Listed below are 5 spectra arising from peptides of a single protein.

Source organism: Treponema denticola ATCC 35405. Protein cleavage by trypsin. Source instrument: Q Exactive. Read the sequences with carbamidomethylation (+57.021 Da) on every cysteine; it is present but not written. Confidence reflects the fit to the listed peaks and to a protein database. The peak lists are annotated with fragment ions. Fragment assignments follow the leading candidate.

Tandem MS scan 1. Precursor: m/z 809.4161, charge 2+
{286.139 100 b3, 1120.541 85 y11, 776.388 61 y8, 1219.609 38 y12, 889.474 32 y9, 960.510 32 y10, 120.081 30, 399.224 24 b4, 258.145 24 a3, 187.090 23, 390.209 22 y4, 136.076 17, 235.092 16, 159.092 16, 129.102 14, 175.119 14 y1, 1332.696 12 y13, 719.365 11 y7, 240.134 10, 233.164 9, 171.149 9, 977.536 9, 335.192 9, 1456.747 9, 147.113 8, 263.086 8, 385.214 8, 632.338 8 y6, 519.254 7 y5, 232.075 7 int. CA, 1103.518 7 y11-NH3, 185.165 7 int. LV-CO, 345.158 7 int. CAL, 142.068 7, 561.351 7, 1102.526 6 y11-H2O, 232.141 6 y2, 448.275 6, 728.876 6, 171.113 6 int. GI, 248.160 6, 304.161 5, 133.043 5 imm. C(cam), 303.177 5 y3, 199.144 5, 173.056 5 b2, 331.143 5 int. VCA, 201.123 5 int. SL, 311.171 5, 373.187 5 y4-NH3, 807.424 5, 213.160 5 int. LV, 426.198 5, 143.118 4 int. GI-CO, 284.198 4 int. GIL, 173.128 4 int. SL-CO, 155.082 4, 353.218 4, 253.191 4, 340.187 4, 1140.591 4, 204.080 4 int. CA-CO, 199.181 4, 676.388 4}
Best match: DGILVCALGSLESAGR
Confidence: secure
Alternatives: -
Apparently also in the isolation window: MMTDYGLMDLLSTK (2+, m/z 809.88): y1 147.113, y2 248.160, y3 335.192, y4 448.275, y6 676.388, y7 807.424, y9 977.536, y10 1140.591

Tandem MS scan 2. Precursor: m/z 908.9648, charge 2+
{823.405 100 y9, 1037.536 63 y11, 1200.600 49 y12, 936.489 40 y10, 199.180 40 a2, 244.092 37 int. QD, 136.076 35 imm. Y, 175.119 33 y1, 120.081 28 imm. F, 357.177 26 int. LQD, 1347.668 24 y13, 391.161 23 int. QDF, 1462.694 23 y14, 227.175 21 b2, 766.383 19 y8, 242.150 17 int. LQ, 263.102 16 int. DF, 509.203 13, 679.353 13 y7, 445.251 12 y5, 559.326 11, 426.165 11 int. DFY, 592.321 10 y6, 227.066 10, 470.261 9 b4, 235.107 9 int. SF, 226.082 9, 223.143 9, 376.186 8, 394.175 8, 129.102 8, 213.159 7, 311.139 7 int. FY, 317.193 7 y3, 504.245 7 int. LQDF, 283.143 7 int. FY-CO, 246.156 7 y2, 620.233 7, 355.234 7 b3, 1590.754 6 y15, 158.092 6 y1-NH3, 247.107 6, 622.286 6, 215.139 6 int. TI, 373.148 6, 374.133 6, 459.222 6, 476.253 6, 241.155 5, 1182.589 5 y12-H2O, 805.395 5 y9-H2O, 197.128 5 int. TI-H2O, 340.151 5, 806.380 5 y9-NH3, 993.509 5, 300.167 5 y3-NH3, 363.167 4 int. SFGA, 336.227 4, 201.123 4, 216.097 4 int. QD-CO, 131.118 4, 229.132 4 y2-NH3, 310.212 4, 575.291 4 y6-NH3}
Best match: ILQDFYTIGSSFGAAAR
Confidence: secure
Alternatives: -

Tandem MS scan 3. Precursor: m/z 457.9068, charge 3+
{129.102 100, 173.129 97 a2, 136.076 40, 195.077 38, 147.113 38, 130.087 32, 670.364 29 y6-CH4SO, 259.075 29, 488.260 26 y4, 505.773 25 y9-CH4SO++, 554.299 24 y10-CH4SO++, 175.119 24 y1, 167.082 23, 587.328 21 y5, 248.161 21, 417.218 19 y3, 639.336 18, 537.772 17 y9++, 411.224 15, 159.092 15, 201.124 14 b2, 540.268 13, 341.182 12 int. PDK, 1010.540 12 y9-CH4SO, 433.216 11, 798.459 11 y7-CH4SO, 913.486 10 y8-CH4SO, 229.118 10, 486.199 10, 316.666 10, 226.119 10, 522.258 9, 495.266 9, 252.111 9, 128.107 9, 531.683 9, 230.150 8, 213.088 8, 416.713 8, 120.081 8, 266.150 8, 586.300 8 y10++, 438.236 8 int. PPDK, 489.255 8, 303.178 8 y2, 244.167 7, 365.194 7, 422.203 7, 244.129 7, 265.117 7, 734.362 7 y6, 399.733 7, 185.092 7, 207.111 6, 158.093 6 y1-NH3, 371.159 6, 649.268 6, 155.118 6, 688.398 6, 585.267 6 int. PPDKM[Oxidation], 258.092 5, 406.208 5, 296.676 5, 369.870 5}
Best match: TVPPDKM[Oxidation]VANQR
Confidence: secure
Alternatives: -

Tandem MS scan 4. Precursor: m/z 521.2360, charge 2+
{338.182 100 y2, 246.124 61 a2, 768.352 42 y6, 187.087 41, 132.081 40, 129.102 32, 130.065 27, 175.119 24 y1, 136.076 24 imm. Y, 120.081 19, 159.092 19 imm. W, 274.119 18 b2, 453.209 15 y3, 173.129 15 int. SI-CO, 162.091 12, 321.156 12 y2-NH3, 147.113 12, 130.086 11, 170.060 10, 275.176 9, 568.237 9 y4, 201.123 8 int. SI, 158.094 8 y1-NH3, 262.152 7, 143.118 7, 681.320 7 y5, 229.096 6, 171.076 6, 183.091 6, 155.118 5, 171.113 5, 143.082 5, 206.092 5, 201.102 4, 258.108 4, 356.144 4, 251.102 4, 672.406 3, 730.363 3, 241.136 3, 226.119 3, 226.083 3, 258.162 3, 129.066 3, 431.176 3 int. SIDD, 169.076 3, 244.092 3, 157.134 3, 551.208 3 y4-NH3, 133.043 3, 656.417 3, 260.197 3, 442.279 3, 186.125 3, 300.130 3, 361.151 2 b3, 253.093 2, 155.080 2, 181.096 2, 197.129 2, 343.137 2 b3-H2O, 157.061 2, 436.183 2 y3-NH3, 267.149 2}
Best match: SWSIDDYR
Confidence: secure
Alternatives: -

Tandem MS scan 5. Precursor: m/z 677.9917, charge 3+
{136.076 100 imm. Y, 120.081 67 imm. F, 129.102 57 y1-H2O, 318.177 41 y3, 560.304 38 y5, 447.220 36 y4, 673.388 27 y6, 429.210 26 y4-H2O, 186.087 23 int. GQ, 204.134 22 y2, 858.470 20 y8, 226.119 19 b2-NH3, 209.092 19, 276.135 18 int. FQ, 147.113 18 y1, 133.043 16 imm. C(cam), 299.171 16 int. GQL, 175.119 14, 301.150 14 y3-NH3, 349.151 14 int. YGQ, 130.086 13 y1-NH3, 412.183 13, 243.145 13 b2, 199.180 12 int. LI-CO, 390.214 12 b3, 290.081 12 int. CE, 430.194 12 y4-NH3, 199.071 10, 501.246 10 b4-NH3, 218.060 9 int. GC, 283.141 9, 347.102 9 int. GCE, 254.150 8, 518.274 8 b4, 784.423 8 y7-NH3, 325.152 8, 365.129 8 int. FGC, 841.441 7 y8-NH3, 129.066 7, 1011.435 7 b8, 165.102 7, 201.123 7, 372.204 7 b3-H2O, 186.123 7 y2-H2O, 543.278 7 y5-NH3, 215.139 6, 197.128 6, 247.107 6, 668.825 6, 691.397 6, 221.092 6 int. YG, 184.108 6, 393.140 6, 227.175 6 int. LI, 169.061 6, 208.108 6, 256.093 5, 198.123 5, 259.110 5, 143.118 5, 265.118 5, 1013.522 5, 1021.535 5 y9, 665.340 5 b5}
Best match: NKFQFGCEYGQLIENGK
Confidence: secure
Alternatives: -

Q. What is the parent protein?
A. TldD/PmbA family protein (TDE_2406, Q73JL2).

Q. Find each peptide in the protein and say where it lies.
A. ILQDFYTIGSSFGAAAR (165-181), DGILVCALGSLESAGR (322-337), TVPPDKMVANQR (343-354), SWSIDDYR (396-403), NKFQFGCEYGQLIENGK (404-420).

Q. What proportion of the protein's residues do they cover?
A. 70 of 488 residues, which is 14%.